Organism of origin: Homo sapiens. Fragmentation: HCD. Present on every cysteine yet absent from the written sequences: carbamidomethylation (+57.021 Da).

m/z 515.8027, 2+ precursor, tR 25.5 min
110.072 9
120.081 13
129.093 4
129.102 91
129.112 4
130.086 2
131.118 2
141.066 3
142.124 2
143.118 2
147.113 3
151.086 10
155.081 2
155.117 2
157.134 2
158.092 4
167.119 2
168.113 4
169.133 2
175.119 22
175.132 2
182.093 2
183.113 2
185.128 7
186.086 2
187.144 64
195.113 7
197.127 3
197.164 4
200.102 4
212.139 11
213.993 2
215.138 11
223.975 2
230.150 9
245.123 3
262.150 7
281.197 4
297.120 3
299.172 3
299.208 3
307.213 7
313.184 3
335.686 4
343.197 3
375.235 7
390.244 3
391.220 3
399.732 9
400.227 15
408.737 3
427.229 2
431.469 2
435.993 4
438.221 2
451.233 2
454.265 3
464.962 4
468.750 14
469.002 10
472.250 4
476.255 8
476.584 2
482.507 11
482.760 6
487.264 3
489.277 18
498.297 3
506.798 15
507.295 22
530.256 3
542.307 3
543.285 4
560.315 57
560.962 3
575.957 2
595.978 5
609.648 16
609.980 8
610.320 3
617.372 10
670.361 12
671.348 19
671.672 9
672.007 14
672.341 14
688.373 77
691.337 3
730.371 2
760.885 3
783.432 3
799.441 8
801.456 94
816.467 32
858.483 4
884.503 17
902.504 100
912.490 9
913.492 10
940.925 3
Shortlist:
1) KTIQANLSR, 99%
PTMs: none | Theoretical neutral mass: 1029.5931 Da | Error: -2.2 ppm | Share of listed intensity explained: 57%
Assignments:
129.112  R immonium
158.092  y1-17
175.119  y1
186.086  int(AN)
187.144  int(TI-28)
197.127  int(TI-18)
200.102  int(QA)
212.139  b2-18
215.138  int(TI)
230.150  b2
245.123  y2-17
262.150  y2
299.172  int(ANL)
313.184  int(IQA)
335.686  y6-18^2+
343.197  int(TIQ)
375.235  y3
427.229  int(IQAN)
454.265  b4-17
472.250  y4-17
489.277  y4
506.798  precursor-18^2+
507.295  precursor-17^2+
542.307  y5-18
543.285  y5-17
560.315  y5
670.361  y6-18
671.348  y6-17
688.373  y6
801.456  y7
884.503  y8-18
902.504  y8